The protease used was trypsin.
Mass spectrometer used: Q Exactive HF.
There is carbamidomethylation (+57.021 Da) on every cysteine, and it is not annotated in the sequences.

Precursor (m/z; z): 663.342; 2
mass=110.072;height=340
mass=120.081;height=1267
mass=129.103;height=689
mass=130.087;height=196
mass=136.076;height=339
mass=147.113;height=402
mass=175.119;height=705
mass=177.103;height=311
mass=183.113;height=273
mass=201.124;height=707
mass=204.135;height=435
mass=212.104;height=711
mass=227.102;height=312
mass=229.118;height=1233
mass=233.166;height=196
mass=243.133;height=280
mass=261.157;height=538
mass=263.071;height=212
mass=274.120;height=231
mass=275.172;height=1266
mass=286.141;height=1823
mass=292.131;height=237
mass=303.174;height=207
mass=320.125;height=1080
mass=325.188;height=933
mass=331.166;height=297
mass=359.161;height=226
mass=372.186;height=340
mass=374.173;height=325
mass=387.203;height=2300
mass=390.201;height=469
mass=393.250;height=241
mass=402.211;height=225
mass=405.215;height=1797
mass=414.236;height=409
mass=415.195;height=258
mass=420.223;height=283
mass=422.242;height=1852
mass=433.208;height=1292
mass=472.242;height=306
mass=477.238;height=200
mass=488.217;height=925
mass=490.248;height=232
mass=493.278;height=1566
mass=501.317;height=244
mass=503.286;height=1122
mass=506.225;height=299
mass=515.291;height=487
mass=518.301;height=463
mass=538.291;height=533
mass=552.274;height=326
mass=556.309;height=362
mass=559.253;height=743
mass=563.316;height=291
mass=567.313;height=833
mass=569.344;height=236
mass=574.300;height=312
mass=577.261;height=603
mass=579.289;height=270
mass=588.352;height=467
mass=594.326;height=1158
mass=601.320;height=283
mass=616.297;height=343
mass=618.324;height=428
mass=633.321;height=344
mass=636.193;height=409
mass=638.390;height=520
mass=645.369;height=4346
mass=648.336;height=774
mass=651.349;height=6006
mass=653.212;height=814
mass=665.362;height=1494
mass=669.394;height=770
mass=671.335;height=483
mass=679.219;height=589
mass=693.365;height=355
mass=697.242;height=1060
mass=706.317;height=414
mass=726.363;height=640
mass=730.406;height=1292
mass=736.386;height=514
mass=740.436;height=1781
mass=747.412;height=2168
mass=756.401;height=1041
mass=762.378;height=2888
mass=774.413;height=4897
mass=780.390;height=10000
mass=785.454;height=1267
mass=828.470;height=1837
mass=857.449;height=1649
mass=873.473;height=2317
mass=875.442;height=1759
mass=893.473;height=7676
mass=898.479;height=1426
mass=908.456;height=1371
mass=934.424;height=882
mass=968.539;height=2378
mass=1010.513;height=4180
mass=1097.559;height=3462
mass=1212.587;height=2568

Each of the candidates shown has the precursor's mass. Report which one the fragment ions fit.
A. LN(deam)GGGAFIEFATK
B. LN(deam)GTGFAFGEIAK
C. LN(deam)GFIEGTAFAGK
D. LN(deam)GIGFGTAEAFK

Candidate C, LN(deam)GFIEGTAFAGK. Matched b and y ions by option: 5 for A, 5 for B, 14 for C and 5 for D.

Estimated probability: 0.99
Matched peaks: 120.08 Imm-F, 129.10 y(1)-H2O, 130.09 y(1)-NH3, 147.11 y(1), 201.12 a(2), 204.14 y(2), 229.12 b(2), 243.13 int. IE, 275.17 y(3), 286.14 b(3), 320.13 int. N(deam)GF, 390.20 int. FIE, 405.22 y(4)-NH3, 415.20 b(4)-H2O, 422.24 y(4), 433.21 b(4), 493.28 y(5), 594.33 y(6), 651.35 y(7), 762.38 y(8)-H2O, 780.39 y(8), 893.47 y(9), 1097.56 y(11), 1212.59 y(12)